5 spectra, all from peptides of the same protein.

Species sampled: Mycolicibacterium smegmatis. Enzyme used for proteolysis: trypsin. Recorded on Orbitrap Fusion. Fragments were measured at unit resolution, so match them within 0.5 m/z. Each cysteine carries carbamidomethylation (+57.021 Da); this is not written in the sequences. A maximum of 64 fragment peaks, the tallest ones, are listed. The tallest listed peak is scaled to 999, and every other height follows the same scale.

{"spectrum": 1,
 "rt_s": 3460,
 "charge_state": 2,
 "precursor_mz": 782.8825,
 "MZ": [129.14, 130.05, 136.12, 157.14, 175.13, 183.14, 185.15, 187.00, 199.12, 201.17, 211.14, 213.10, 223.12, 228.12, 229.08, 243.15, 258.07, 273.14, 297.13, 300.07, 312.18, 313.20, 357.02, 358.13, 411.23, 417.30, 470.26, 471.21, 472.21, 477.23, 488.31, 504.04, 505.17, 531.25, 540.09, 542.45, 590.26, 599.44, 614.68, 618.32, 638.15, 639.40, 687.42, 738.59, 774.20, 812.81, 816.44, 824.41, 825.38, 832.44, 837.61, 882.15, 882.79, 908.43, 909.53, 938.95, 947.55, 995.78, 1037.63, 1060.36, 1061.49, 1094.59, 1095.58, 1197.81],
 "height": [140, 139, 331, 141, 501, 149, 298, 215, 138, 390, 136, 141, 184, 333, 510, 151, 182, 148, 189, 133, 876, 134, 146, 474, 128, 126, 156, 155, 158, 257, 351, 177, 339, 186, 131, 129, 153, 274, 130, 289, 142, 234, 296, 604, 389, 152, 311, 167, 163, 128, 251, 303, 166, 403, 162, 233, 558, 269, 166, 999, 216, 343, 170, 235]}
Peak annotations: {"175.13": "y1 +R", "488.31": "y4 +PSE", "358.13": "y6++ +NL", "816.44": "y7 +T", "947.55": "y8 +M", "1060.36": "y9 +L", "1197.81": "y10 +H", "599.44": "y10++", "505.17": "b4", "618.32": "b5 +L", "157.14": "y1-H2O", "470.26": "y4-H2O", "187.00": "b2-H2O", "832.44": "b7-H2O", "477.23": "a4", "774.20": "precursor-H2O++", "136.12": "Y immonium", "1061.49": "y9 M+1"}
Interpretation: GFYHLMTNLPSER
Conf.: confident, 99%

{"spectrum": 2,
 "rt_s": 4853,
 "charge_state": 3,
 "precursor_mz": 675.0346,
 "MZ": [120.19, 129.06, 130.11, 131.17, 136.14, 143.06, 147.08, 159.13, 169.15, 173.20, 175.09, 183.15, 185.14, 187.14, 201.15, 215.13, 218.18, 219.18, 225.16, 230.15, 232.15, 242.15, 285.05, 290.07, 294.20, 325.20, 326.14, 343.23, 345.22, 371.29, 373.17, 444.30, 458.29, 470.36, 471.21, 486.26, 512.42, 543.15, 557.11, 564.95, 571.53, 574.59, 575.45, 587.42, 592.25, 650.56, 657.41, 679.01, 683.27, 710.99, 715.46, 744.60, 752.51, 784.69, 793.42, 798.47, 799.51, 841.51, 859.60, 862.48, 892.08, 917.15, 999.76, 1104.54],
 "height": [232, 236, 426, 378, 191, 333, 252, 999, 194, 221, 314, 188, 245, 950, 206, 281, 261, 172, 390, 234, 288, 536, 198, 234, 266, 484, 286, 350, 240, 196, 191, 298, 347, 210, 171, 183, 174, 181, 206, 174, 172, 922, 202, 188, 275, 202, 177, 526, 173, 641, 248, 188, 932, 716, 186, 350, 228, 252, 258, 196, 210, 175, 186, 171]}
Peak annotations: {"175.09": "y1 +R", "232.15": "y2 +G", "345.22": "y3 +I", "173.20": "y3++", "458.29": "y4 +I", "587.42": "y5 +E", "294.20": "y5++", "715.46": "y6 +K", "862.48": "y7 +M(ox)", "1104.54": "y9 +EI", "710.99": "y13++", "784.69": "y14++ +F", "242.15": "b2 +IQ", "343.23": "b3 +T", "215.13": "y2-NH3", "225.16": "b2-NH3", "325.20": "b3-H2O", "120.19": "F immonium"}
Interpretation: IQTIFGGTTEIM(ox)KEIIGR
Conf.: confident, 99%

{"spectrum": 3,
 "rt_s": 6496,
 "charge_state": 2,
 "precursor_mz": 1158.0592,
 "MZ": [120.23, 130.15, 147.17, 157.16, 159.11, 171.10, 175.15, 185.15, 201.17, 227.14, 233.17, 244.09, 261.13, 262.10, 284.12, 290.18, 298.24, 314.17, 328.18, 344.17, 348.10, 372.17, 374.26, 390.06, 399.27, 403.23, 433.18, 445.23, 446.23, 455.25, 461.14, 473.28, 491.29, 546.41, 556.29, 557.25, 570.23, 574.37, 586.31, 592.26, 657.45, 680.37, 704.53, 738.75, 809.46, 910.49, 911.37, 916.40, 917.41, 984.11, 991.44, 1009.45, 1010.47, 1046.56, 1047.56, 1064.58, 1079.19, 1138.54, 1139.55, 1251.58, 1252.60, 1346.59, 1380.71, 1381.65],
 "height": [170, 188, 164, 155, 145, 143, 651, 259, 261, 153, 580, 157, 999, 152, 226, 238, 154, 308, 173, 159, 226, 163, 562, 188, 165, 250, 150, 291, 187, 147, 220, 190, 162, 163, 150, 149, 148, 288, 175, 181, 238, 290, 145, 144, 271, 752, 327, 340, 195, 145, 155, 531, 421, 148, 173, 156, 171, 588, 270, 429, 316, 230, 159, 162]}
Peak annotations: {"175.15": "y1 +R", "290.18": "y2 +D", "403.23": "y3 +I", "680.37": "y5 +NY", "809.46": "y6 +E", "910.49": "y7 +T", "1009.45": "y8 +V", "1138.54": "y9 +E", "1251.58": "y10 +L", "1380.71": "y11 +E", "261.13": "b2 +FL", "374.26": "b3 +L", "445.23": "b4 +A", "574.37": "b5 +E", "1064.58": "b9", "157.16": "y1-H2O", "556.29": "b5-H2O", "1046.56": "b9-H2O", "233.17": "a2", "546.41": "a5", "911.37": "y7 M+1", "1010.47": "y8 M+1", "1139.55": "y9 M+1", "1252.60": "y10 M+1", "1381.65": "y11 M+1"}
Interpretation: FLLAEMETELEVTENYIDR
Conf.: confident, 99%

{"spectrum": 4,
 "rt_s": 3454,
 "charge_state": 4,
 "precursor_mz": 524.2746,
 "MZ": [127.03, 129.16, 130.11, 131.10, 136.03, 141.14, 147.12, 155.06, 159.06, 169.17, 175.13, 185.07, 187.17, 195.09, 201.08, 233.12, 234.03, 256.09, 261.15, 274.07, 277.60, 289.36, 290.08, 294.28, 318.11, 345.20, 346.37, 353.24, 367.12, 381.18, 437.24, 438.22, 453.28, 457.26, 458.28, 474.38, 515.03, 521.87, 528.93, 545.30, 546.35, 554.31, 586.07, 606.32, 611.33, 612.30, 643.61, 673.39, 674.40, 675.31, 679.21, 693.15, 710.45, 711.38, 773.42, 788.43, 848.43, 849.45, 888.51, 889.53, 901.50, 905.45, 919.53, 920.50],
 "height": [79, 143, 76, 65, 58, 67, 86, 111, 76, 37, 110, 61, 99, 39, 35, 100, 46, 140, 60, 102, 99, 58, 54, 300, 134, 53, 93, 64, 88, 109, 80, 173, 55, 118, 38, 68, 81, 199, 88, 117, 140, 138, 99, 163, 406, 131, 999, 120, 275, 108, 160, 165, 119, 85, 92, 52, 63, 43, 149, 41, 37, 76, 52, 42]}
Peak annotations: {"147.12": "y1 +K", "294.28": "y2 +F", "457.26": "y3 +Y", "554.31": "y4 +P", "611.33": "y5 +G", "710.45": "y6 +V", "381.18": "b4", "438.22": "b5 +G", "606.32": "b7 +PA", "919.53": "b10 +LSL", "528.93": "b11++ +H", "586.07": "b12++ +N", "643.61": "b13++ +D", "693.15": "b14++ +V", "129.16": "y1-H2O", "848.43": "y16-H2O++", "127.03": "b2-H2O", "788.43": "b9-H2O", "136.03": "Y immonium", "458.28": "y3 M+1", "612.30": "y5 M+1"}
Interpretation: SGVHGPALSLHNDVVGPYFK
Conf.: confident, 99%

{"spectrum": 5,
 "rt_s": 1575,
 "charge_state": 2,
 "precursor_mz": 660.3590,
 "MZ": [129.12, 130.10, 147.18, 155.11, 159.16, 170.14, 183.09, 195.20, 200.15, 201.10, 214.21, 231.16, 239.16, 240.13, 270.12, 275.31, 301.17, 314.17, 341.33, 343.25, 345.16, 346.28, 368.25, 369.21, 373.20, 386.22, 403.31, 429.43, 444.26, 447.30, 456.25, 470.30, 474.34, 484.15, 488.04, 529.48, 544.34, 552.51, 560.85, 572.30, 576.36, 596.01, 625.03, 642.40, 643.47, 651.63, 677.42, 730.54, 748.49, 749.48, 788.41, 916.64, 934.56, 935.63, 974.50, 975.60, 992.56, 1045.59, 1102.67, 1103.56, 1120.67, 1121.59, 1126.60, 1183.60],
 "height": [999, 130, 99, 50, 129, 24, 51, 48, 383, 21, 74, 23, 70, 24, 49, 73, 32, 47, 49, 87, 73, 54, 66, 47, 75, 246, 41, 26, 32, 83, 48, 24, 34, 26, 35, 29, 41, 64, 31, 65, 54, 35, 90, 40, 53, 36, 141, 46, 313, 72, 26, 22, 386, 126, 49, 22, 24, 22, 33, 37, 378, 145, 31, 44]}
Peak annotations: {"147.18": "y1 +K", "275.31": "y2 +K", "346.28": "y3 +A", "447.30": "y4 +T", "576.36": "y5 +E", "677.42": "y6 +T", "748.49": "y7 +A", "934.56": "y8 +W", "1120.67": "y9 +W", "560.85": "y9++", "625.03": "y10++ +K", "200.15": "b2 +AK", "386.22": "b3 +W", "572.30": "b4 +W", "643.47": "b5 +A", "974.50": "b8 +TET", "1045.59": "b9 +A", "129.12": "y1-H2O", "730.54": "y7-H2O", "1102.67": "y9-H2O", "1103.56": "y9-NH3", "183.09": "b2-NH3", "368.25": "b3-H2O", "544.34": "a4", "159.16": "W immonium", "749.48": "y7 M+1", "935.63": "y8 M+1", "975.60": "b8 M+1", "1121.59": "y9 M+1"}
Interpretation: AKWWATETAKK
Conf.: confident, 99%

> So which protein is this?
Acyl-[acyl-carrier-protein] dehydrogenase MbtN (MSMEI_5062, I7GDP0).

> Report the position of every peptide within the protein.
SGVHGPALSLHNDVVGPYFK (81-100), GFYHLMTNLPSER (232-244), FLLAEMETELEVTENYIDR (284-302), AKWWATETAKK (320-330), IQTIFGGTTEIMKEIIGR (359-376).

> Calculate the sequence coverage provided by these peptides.
The peptides include 81 of the 380 residues of the protein (21%).